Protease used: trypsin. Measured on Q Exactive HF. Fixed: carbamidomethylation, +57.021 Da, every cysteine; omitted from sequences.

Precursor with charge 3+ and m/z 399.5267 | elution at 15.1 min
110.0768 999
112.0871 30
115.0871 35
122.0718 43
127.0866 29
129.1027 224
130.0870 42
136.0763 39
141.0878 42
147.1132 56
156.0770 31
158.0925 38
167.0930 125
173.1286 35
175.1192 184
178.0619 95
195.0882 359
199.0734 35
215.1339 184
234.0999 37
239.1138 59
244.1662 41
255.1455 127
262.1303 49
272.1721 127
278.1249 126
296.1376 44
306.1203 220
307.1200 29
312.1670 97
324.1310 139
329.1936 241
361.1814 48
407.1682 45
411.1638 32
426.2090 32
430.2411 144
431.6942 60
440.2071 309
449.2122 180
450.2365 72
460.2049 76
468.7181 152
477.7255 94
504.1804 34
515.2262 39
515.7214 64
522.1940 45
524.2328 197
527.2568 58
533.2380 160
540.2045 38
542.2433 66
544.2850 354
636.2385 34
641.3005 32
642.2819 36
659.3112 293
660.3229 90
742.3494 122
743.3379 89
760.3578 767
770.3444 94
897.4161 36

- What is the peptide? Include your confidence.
  1. IEGHTDNTGPR (99%)

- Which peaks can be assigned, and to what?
  760.3578  y7
195.0882  int(GH)
544.2850  y5
440.2071  y8-H2O(2+)
659.3112  y6
329.1936  y3
306.1203  int(EGH-H2O)
175.1192  y1
449.2122  y8(2+)
533.2380  y10-H2O(2+)
468.7181  y9-H2O(2+)
430.2411  y4
324.1310  int(EGH)
272.1721  y2
255.1455  y2-NH3
278.1249  int(GHT-H2O)
167.0930  int(GH-CO)
742.3494  y7-H2O
312.1670  y3-NH3
477.7255  y9(2+)
743.3379  y7-NH3
542.2433  y10(2+)
239.1138  int(HT)
527.2568  y5-NH3
296.1376  int(GHT)
158.0925  y1-NH3
897.4161  y8
642.2819  y6-NH3
411.1638  int(GHTD)
641.3005  y6-H2O
112.0871  imm R-NH3

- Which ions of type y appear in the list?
  y1, y2, y3, y4, y5, y6, y7, y8, y9 and y10.

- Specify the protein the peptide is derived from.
  Outer membrane protein A (L292_0183, S7Y0D3, Acinetobacter junii), residues 258 to 268.

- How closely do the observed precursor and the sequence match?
  Referenced to the computed m/z of 399.5267, the error is +0.1 ppm.